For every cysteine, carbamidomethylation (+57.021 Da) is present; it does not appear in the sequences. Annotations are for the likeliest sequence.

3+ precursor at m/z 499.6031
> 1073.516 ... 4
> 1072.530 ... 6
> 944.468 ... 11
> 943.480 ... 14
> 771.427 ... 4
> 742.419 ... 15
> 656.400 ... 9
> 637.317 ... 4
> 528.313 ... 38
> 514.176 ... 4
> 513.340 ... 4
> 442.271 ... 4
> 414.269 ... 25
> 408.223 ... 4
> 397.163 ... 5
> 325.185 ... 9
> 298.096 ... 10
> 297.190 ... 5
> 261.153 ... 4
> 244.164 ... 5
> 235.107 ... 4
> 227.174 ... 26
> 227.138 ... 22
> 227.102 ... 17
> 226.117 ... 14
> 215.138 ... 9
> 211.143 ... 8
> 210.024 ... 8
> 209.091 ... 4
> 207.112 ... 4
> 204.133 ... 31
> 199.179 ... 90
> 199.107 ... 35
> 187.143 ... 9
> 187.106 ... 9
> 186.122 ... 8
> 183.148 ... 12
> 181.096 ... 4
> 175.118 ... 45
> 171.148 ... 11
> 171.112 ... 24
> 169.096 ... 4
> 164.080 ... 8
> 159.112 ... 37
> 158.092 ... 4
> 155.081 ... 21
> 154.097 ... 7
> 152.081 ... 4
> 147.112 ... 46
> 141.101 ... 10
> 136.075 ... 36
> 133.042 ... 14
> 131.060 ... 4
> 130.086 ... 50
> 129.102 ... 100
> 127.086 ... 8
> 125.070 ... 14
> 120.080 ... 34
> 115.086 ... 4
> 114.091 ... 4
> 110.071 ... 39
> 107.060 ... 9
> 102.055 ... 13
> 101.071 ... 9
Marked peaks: y1 at 147.112, y2 at 204.133, y6 at 528.313, y7 at 656.400, y8 at 771.427, y10 at 943.480, y11 at 1072.530, b2 at 227.174, y1-18 at 129.102, y1-17 at 130.086, y2-18 at 186.122, y2-17 at 187.106, a2 at 199.179, int. PGA at 226.117, int. PGAV at 325.185, int. PEGDD at 514.176, imm. E at 102.055
Candidate peptides:
#1 LITPEGDDKPGAVGK [0.99]
Modified residues: none
Formula: C65H109N17O23
Cleavages seen: 8 of 14
Neutral mass: 1495.787 Da
Residues the ladder does not order: T3-P4, G6-D7, P10-V13

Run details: Proteins were digested with trypsin. The mass spectrometer used was Q Exactive, with HCD as the fragmentation method.